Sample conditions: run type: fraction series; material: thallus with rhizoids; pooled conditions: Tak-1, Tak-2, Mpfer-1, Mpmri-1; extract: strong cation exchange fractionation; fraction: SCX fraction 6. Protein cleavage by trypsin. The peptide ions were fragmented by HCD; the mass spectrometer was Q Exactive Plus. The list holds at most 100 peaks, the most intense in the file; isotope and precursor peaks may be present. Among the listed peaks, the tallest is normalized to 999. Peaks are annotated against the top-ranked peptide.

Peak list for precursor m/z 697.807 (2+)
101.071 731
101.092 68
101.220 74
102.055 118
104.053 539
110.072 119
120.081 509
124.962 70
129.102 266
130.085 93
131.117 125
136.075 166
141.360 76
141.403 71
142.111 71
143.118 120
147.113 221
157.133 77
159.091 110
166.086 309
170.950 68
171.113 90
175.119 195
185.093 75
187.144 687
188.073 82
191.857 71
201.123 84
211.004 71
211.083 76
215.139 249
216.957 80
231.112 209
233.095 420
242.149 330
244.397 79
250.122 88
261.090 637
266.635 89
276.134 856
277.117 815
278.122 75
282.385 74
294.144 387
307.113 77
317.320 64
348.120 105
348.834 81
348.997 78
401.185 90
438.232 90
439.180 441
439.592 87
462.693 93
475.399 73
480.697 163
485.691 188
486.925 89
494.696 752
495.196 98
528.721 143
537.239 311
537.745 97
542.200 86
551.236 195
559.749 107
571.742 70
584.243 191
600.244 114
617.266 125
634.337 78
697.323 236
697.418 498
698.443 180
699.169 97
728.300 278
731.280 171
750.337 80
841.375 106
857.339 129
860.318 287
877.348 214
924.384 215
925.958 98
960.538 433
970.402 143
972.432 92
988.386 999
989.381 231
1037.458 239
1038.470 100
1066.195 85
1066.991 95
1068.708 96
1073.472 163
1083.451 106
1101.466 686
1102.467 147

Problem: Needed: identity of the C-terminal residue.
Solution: Phenylalanine, F.

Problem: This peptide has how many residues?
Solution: It contains 11 residues.

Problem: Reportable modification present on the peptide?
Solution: Yes, the following: oxidation on M6.

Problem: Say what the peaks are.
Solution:
166.086,y1 +F
294.144,y2 +Q
261.090,b2 +ME
348.120,b3 +S
584.243,b5 +VH
731.280,b6 +M[Oxidation]
860.318,b7 +E
988.386,b8 +Q
494.696,b8++
1101.466,b9 +L
551.236,b9++
276.134,y2-H2O
277.117,y2-NH3
924.384,b8-CH4SO
485.691,b8-H2O++
1083.451,b9-H2O
233.095,a2
1073.472,a9
242.149,QL internal
542.200,HM[Oxidation]EQ internal
101.071,immonium Q
102.055,immonium E
104.053,immonium M
110.072,immonium H
120.081,immonium F
278.122,y2-NH3 isotope
495.196,b8++ isotope
989.381,b8 isotope
1102.467,b9 isotope

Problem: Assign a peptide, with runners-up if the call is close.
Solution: MESVHM[Oxidation]EQLQF, 0.99

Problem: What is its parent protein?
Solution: Beta-fructofuranosidase (AXG93_411s1070, A0A176VH93), residues 694 to 704 (shared; other genes: 1).

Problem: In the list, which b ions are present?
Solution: b2, b3, b5, b6, b7, b8 and b9.